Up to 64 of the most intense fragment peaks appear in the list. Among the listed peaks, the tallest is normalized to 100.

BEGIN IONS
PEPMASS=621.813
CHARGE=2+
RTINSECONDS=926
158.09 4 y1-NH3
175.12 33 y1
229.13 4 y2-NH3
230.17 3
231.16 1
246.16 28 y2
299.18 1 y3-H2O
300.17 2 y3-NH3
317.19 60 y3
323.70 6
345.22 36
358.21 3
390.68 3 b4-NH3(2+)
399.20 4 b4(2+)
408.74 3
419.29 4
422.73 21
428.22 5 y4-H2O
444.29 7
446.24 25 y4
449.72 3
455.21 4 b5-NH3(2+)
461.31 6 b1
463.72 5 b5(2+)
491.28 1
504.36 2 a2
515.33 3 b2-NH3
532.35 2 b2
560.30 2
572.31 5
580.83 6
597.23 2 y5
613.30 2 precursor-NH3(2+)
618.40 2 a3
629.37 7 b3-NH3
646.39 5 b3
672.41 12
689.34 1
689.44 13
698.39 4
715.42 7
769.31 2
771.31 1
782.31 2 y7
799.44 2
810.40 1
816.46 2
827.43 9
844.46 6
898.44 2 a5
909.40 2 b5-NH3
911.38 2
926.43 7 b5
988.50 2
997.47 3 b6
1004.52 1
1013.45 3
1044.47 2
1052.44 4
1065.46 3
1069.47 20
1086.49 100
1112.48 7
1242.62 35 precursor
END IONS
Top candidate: [TMTpro]-RANC[Trioxidation]EAAR
P(correct): 0.90
Runners-up: n/a
Intensity explained: 46% | Bond coverage: 7 of 7 | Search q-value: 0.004 | Protein match: Vigilin (Hdlbp, Q8VDJ3) | Residues: 633-640 | Organism: Mus musculus | Observed mass: 1241.611 Da | Stretches of unproven order: none

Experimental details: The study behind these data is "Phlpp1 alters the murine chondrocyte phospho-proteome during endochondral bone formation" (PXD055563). Sample from Mus musculus. Conditions of this sample: material: chondrocytes; extract: total protein (unenriched); fraction: 12. The protease used was trypsin. Run on Orbitrap Fusion Lumos.